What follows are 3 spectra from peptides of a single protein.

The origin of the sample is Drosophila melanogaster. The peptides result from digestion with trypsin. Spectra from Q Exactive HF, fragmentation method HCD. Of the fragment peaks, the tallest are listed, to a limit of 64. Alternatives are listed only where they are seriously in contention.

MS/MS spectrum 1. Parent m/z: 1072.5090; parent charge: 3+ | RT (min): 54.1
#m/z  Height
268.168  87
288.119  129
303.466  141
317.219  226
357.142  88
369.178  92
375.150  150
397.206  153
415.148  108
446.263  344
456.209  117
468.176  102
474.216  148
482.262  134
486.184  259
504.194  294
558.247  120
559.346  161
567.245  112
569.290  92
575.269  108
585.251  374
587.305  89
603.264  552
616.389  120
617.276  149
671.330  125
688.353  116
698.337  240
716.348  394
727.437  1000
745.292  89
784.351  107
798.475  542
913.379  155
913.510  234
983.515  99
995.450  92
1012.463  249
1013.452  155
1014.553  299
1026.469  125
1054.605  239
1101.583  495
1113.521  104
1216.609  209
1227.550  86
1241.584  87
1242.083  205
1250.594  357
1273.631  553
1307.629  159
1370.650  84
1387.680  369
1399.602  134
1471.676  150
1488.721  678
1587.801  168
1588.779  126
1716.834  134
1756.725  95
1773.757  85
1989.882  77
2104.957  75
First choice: ESSEAVLPAVENGSEEVTNGDSTDAPAIEAVK (confident)
Peaks accounted for: 317.219 [y3]; 446.263 [y4]; 559.346 [y5]; 727.437 [y7]; 798.475 [y8]; 913.510 [y9]; 1014.553 [y10]; 1101.583 [y11]; 1216.609 [y12]; 1273.631 [y13]; 1387.680 [y14]; 1488.721 [y15]; 1587.801 [y16]; 1716.834 [y17]; 1250.594 [y25++]; 504.194 [b5]; 603.264 [b6]; 716.348 [b7]; 983.515 [b10]; 1370.650 [b14]; 1241.584 [y25-H2O++]; 1242.083 [y25-NH3++]; 415.148 [b4-H2O]; 486.184 [b5-H2O]; 585.251 [b6-H2O]; 698.337 [b7-H2O]; 575.269 [a6]; 688.353 [a7]; 268.168 [internal PAV]; 288.119 [internal SEA]; 375.150 [internal SSEA]; 397.206 [internal PAVE]; 482.262 [internal PAIEA]

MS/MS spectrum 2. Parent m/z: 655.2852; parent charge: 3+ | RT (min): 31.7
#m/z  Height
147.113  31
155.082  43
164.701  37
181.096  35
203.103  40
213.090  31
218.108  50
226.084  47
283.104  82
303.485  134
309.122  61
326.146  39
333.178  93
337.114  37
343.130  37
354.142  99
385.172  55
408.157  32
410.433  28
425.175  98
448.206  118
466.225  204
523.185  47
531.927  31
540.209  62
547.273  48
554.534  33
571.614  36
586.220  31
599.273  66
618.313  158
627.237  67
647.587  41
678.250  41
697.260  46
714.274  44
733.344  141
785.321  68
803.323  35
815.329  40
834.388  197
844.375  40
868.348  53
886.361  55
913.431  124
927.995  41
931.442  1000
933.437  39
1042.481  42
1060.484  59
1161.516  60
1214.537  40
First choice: ENGAADSSATEPTDAVDGEK (confident)
Peaks accounted for: 147.113 [y1]; 333.178 [y3]; 448.206 [y4]; 547.273 [y5]; 618.313 [y6]; 733.344 [y7]; 834.388 [y8]; 931.442 [y9]; 466.225 [y9++]; 1060.484 [y10]; 803.323 [b9]; 913.431 [y9-H2O]; 1042.481 [y10-H2O]; 226.084 [b2-H2O]; 283.104 [b3-H2O]; 354.142 [b4-H2O]; 425.175 [b5-H2O]; 540.209 [b6-H2O]; 627.237 [b7-H2O]; 714.274 [b8-H2O]; 886.361 [b10-H2O]; 385.172 [internal PTDA]; 599.273 [internal PTDAVD]

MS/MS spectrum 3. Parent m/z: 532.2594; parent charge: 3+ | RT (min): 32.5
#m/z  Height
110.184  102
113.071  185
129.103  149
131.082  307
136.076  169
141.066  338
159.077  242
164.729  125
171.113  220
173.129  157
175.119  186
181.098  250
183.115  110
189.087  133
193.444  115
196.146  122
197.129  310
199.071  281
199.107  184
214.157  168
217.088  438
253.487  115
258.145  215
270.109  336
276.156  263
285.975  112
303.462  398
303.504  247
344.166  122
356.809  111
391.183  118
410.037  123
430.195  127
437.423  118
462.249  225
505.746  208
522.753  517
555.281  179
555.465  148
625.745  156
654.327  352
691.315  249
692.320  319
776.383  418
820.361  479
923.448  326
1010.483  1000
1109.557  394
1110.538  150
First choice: ASEPTVSFAADKDEK (confident)
Peaks accounted for: 276.156 [y2]; 391.183 [y3]; 776.383 [y7]; 923.448 [y8]; 1010.483 [y9]; 505.746 [y9++]; 1109.557 [y10]; 555.281 [y10++]; 654.327 [y12++]; 159.077 [b2]; 129.103 [y1-H2O]; 258.145 [y2-H2O]; 344.166 [y6-H2O++]; 141.066 [b2-H2O]; 270.109 [b3-H2O]; 131.082 [a2]; 171.113 [internal PT-CO]; 181.098 [internal PT-H2O]; 199.107 [internal PT]; 430.195 [internal ADKD]

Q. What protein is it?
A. Anon1A4 (Df31, O16043).

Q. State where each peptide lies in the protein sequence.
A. ENGAADSSATEPTDAVDGEK (56-75), ASEPTVSFAADKDEK (76-90), ESSEAVLPAVENGSEEVTNGDSTDAPAIEAVK (109-140).

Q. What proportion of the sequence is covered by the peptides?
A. Sequence coverage: 67/183 residues, 37%.